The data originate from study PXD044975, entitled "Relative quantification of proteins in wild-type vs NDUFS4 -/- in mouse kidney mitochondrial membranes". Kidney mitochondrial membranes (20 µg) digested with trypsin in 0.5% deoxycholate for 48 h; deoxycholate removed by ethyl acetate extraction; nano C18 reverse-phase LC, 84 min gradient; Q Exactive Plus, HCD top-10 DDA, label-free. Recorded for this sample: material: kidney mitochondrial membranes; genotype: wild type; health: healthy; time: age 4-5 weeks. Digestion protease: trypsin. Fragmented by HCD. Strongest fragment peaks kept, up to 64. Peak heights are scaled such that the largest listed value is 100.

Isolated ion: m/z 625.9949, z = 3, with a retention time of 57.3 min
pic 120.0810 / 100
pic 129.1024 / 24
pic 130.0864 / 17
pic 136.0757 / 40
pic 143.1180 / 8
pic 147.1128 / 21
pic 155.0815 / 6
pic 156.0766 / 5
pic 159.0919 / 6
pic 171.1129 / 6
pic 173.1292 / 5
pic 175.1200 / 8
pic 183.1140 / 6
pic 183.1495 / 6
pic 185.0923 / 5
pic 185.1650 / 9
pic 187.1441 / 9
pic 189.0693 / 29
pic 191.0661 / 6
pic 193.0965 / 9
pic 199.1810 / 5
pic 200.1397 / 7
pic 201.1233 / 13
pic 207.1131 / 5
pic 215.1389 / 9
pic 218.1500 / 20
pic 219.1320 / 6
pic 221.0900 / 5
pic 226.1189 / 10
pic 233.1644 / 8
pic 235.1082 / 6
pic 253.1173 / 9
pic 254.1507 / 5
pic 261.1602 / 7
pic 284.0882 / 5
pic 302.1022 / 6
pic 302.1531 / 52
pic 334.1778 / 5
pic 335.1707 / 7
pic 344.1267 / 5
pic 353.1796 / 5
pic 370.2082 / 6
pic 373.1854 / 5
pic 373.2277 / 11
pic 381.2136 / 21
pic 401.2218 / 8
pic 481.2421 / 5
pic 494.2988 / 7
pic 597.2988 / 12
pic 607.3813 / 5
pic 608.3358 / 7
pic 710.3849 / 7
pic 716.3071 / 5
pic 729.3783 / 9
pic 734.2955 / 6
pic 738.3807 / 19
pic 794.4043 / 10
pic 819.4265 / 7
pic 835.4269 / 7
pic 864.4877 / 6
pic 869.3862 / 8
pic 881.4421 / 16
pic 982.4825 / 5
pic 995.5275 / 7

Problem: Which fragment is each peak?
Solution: y1 (147.1128) | y2 (218.1500) | y3 (381.2136) | y4 (494.2988) | y5 (607.3813) | y7 (864.4877) | y8 (995.5275) | y13++ (738.3807) | b2 (189.0693) | b3 (302.1531) | b4 (401.2218) | y1-H2O (129.1024) | y1-NH3 (130.0864) | y2-H2O (200.1397) | y2-NH3 (201.1233) | y13-H2O++ (729.3783) | a4 (373.2277) | int. GL-CO (143.1180) | int. PG (155.0815) | int. GL (171.1129) | int. YA-CO (207.1131) | int. YA (235.1082) | int. PPGT (353.1796) | int. PPGTQ (481.2421) | imm. Y (136.0757)

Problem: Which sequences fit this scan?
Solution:
#1 MGLVPPGTQMEQLLYAK | confident
Apparently also in the isolation window: FDGGEEVFLSGEFNSLK, 3+, precursor 625.63. Ions: y5 (608.3358) | b7 (734.2955) | y7 (794.4043) | y8 (881.4421)